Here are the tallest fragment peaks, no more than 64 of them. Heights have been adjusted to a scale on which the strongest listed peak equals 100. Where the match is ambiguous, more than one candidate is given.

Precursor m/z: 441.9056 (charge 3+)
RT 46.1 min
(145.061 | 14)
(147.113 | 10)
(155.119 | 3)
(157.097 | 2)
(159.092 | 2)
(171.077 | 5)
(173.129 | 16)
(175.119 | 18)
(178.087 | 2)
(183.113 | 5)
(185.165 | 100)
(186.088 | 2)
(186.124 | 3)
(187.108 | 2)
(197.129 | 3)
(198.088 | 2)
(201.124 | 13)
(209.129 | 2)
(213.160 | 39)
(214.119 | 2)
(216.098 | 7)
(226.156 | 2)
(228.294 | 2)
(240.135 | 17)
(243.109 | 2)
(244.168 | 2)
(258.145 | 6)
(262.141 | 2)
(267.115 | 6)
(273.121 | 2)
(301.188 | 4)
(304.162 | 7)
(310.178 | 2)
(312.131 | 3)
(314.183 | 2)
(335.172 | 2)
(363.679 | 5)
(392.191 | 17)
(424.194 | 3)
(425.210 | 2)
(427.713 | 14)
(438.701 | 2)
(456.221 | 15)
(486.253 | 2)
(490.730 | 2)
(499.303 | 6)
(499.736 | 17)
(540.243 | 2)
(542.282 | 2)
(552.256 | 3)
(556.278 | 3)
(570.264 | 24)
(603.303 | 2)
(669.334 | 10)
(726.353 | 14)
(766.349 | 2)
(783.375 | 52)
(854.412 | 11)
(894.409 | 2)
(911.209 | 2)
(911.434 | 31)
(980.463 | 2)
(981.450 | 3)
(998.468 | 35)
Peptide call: IVLSGAGGVEHER - high, 99%
Mods: none
Chemical formula: C56H94N18O19
Monoisotopic mass: 1322.6943 Da
Matched intensity: 87%
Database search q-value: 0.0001
Species: Bombyx mori
Stretches of unproven order: I1-V2, E10-H11
Annotated peaks: 145.061: SG internal | 157.097: GV internal | 173.129: LS-CO internal | 175.119: y(1)+ | 183.113: LS-H2O internal | 185.165: a(2)+ | 186.088: GAG internal | 198.088: SGA-H2O internal | 201.124: LS internal | 213.160: b(2)+ | 214.119: GGV internal | 216.098: SGA internal | 240.135: LSG-H2O internal | 243.109: GAGG internal | 258.145: LSG internal | 273.121: SGAG internal | 304.162: y(2)+ | 335.172: y(5)++ | 363.679: y(6)++ | 392.191: y(7)++ | 424.194: y(3)-NH3+ | 427.713: y(8)++ | 456.221: y(9)++ | 490.730: y(10)-H2O++ | 499.736: y(10)++ | 552.256: y(4)-H2O+ | 556.278: y(11)++ | 570.264: y(4)+ | 669.334: y(5)+ | 726.353: y(6)+ | 766.349: y(7)-NH3+ | 783.375: y(7)+ | 854.412: y(8)+ | 894.409: y(9)-NH3+ | 911.434: y(9)+ | 980.463: y(10)-H2O+ | 998.468: y(10)+

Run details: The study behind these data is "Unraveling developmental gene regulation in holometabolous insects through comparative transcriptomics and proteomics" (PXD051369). The sample analysed here came from Bombyx mori. Conditions of this sample: material: whole animal; time: egg, freshly laid (white); stage: egg. For digestion, trypsin was used. The spectra come from Orbitrap Exploris 480, and fragmentation was by HCD.